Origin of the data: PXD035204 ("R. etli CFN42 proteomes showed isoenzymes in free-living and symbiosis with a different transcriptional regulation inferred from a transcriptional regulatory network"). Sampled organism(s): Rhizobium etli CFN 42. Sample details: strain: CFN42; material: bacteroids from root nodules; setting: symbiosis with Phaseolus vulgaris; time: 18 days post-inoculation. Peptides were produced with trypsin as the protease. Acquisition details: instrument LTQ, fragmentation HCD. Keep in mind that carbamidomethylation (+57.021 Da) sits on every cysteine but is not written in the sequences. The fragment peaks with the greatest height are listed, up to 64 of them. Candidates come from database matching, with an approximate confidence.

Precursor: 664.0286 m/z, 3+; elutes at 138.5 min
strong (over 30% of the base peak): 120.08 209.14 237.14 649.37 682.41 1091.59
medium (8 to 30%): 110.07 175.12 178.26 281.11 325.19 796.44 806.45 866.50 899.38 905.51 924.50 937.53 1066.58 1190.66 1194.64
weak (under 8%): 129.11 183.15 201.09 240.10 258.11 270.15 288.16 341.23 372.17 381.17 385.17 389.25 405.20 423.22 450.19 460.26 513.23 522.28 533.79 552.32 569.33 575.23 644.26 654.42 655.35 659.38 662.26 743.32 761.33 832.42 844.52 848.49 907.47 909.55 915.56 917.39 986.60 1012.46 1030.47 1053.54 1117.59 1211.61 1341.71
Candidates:
* AIRPMLPSAEQFPYTLR - secure
Chemical formula: C91H144N24O24S | Theoretical neutral mass: 1989.0506 Da | Precursor mass error: +6.7 ppm | Matched intensity: 40% | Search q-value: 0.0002
Ions assigned:
120.08 Imm-F
175.12 y1
325.19 y5²⁺
341.23 b3
385.17 int(PSAE)
389.25 y3
460.26 b9-H2O²⁺
513.23 int(PSAEQ)
533.79 b10²⁺
552.32 y4
569.33 b5
649.37 y5
654.42 a6
682.41 b6
796.44 y6
848.49 b8-H2O
866.50 b8
907.47 y7-NH3
924.50 y7
937.53 b9
1053.54 y8
1066.58 b10
1194.64 b11
1211.61 y10
1341.71 b12
Another precursor seems to contribute: HVWVFIELER, charge 2, m/z 664.36; its peaks: b2 237.14, b3 423.22, b4 522.28, y5 659.38, y6 806.45, y7 905.51, y8 1091.59, y9 1190.66